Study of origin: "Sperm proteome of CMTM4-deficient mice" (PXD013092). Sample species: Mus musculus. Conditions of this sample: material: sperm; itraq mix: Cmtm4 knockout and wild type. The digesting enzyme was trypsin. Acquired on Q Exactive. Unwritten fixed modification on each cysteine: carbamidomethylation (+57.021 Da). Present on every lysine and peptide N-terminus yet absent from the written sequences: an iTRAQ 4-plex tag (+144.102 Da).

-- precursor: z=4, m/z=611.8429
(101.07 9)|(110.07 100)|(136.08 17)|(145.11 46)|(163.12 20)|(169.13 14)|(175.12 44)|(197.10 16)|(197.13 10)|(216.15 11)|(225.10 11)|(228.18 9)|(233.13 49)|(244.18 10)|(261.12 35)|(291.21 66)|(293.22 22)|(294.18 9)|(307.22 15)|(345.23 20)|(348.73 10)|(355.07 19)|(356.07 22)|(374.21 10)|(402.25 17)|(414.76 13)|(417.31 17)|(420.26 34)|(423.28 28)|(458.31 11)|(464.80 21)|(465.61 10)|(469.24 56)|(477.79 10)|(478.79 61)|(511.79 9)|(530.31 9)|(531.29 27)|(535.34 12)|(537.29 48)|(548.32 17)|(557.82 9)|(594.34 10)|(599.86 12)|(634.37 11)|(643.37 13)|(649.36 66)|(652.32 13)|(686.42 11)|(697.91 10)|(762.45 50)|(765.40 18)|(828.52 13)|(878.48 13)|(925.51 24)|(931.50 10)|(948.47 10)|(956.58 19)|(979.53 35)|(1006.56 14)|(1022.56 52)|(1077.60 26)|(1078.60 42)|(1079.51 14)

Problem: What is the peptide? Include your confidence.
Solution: KPVTNQIESHPYLTQEK
Probability correct: 99%
Lower-ranked matches: none

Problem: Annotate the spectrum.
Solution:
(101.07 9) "Q immonium"|(110.07 100) "H immonium"|(136.08 17) "Y immonium"|(145.11 46) "whole tag"|(163.12 20) "unknown"|(169.13 14) "int(PV-CO)"|(175.12 44) "unknown"|(197.10 16) "int(SH-CO)"|(197.13 10) "int(PV)"|(216.15 11) "unknown"|(225.10 11) "int(SH)"|(228.18 9) "unknown"|(233.13 49) "int(PY-CO)"|(244.18 10) "unknown"|(261.12 35) "int(PY)"|(291.21 66) "y1+"|(293.22 22) "unknown"|(294.18 9) "unknown"|(307.22 15) "b3++"|(345.23 20) "unknown"|(348.73 10) "b4-H2O++"|(355.07 19) "unknown"|(356.07 22) "unknown"|(374.21 10) "int(PYL)"|(402.25 17) "y2-H2O+"|(414.76 13) "b5++"|(417.31 17) "b1+"|(420.26 34) "y2+"|(423.28 28) "unknown"|(458.31 11) "unknown"|(464.80 21) "unknown"|(465.61 10) "unknown"|(469.24 56) "unknown"|(477.79 10) "unknown"|(478.79 61) "b6++"|(511.79 9) "y7++"|(530.31 9) "y3-H2O+"|(531.29 27) "y3-NH3+"|(535.34 12) "b7++"|(537.29 48) "unknown"|(548.32 17) "y3+"|(557.82 9) "unknown"|(594.34 10) "unknown"|(599.86 12) "b8++"|(634.37 11) "b9-H2O++"|(643.37 13) "b9++"|(649.36 66) "y4+"|(652.32 13) "unknown"|(686.42 11) "unknown"|(697.91 10) "unknown"|(762.45 50) "y5+"|(765.40 18) "unknown"|(828.52 13) "b5+"|(878.48 13) "unknown"|(925.51 24) "y6+"|(931.50 10) "unknown"|(948.47 10) "unknown"|(956.58 19) "b6+"|(979.53 35) "unknown"|(1006.56 14) "unknown"|(1022.56 52) "y7+"|(1077.60 26) "unknown"|(1078.60 42) "unknown"|(1079.51 14) "unknown"

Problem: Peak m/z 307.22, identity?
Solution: At m/z 307.22: b3++, corresponding to the first 3 residues (KPV), charge 2+.

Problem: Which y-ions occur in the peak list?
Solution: y1, y2, y3, y4, y5, y6 and y7.

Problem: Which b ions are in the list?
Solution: b1, b3, b5, b6, b7, b8 and b9.

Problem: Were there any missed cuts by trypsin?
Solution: There are none.